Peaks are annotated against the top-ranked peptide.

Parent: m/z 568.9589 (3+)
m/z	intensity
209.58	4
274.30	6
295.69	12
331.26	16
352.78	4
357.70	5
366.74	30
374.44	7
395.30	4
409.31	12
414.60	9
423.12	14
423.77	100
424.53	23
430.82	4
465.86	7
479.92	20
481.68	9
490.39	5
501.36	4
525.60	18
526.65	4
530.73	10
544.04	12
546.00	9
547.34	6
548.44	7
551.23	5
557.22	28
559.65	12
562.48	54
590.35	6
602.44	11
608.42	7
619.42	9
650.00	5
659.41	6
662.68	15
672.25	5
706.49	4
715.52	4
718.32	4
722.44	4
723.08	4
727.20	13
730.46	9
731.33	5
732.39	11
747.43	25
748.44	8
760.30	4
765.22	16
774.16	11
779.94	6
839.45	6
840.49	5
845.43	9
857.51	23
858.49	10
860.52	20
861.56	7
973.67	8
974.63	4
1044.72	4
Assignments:
mz,ion
490.39,y4
619.42,y5
747.43,y6
860.52,y7
430.82,y7++
973.67,y8
1044.72,y9
662.68,y12++
727.20,y13++
530.73,y14+++
590.35,b5
295.69,b5++
331.26,b6++
732.39,b7
366.74,b7++
845.43,b8
423.12,b8++
479.92,b9++
544.04,b10++
608.42,b11++
715.52,b13++
779.94,b14++
730.46,y6-NH3
731.33,y6-NH3 13C
748.44,y6 13C
861.56,y7 13C
974.63,y8 13C
Candidates, best first:
* DHEAHAAILQETIEK [very high]
PTMs: none
Calculated mass: 1703.8479 Da
Precursor mass error: +4.1 ppm
From protein: Ferritin (BAE27_14090, A0A1E7YYQ1)
Position in protein: 96-110
Stretches of unproven order: A4-H5, T12-I13

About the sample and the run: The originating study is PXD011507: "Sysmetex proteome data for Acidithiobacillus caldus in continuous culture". The sample derives from Acidithiobacillus caldus. Reference proteome of the acidophilic sulfur-oxidising bacterium Acidithiobacillus caldus grown axenically in continuous culture, part of a biomining project studying planktonic and biofilm cells of single and mixed acidophile cultures on chalcopyrite. Proteins were proteolysed with trypsin. MS instrument: LTQ Orbitrap Elite | fragmentation: CID. MS2 resolution: low (0.5 m/z tolerance).